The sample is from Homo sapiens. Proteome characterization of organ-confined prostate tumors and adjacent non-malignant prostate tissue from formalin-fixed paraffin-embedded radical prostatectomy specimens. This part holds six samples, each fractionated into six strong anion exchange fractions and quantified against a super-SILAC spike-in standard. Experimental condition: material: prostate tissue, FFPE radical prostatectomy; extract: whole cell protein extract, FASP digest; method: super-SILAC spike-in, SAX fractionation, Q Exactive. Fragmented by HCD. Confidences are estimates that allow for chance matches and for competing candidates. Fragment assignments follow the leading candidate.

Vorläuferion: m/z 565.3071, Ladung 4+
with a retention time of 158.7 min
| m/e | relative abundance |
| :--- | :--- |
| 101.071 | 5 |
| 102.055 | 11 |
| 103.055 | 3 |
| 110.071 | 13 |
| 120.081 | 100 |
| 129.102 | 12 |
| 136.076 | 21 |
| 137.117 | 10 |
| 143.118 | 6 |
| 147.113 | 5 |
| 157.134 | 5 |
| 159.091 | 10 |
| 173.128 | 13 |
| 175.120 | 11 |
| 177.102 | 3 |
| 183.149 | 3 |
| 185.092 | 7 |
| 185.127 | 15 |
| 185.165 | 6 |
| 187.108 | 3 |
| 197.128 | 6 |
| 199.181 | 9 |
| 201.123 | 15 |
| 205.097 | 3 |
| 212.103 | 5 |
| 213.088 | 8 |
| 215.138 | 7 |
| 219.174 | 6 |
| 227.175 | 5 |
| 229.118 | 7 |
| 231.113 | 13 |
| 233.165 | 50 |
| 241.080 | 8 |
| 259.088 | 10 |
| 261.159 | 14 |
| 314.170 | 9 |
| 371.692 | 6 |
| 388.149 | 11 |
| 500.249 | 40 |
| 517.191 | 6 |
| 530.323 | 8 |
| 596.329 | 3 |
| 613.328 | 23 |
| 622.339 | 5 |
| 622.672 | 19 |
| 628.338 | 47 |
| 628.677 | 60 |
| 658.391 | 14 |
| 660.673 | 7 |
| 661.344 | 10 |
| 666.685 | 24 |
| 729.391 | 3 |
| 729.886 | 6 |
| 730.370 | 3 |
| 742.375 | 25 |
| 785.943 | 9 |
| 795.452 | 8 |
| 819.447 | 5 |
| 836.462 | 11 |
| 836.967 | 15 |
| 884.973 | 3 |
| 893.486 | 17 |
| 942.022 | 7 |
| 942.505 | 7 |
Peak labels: 175.120: y1, 530.323: y4, 658.391: y5, 795.452: y6, 729.391: y11^2, 785.943: y12^2, 836.462: y13^2, 893.486: y14^2, 942.022: y15^2, 628.338: y15^3, 666.685: y16^3, 261.159: b2, 884.973: y14-17^2, 233.165: a2, 185.092: int(DP-28), 197.128: int(TL-18), 199.181: int(LL-28), 201.123: int(LD-28), 212.103: int(PN), 213.088: int(DP), 215.138: int(TL), 227.175: int(LL), 229.118: int(LD), 101.071: immonium Q, 102.055: immonium E, 110.071: immonium H, 120.081: immonium F, 136.076: immonium Y, 628.677: y15^3 iso1, 836.967: y13^2 iso1
Plausible peptides:
* FLDPNTLERLTYHQLLER (likely, 80%)
* FLN(deam)PNTLERLTYHQLLER (long shot, 5%)
Observed mass: 2257.199 Da